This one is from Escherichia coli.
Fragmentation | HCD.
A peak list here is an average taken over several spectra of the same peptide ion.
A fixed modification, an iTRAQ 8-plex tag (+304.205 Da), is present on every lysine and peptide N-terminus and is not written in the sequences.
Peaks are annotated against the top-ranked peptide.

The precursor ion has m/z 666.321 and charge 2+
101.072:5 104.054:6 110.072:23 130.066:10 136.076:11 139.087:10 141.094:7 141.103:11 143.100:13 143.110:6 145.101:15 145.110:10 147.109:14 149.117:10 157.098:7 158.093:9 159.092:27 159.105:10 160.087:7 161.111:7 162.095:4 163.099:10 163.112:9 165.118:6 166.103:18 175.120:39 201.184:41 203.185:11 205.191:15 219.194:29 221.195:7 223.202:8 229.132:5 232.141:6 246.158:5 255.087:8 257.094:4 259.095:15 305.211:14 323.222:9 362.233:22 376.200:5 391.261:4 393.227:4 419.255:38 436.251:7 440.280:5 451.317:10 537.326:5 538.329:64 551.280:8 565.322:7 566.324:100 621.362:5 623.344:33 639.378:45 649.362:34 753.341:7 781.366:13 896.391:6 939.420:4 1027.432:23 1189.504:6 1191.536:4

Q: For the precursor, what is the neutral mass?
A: 1330.627 Da, obtained as 2 × (m/z − 1.00728).

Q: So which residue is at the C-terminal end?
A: Residue: arginine (R).

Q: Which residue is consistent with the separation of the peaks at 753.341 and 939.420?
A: The gap comes to 186.079. The residue that fits is tryptophan (W), residue mass 186.079.

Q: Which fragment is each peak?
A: 175.120 = y1, 246.158 = y2, 393.227 = y3, 781.366 = y6, 896.391 = y7, 436.251 = b1, 551.280 = b2, 753.341 = b4, 939.420 = b5, 158.093 = y1-NH3, 229.132 = y2-NH3, 376.200 = y3-NH3, 104.054 = immonium M, 159.092 = immonium W, 305.211 = tag ion

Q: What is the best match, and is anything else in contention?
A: MDDSWFAR (secure)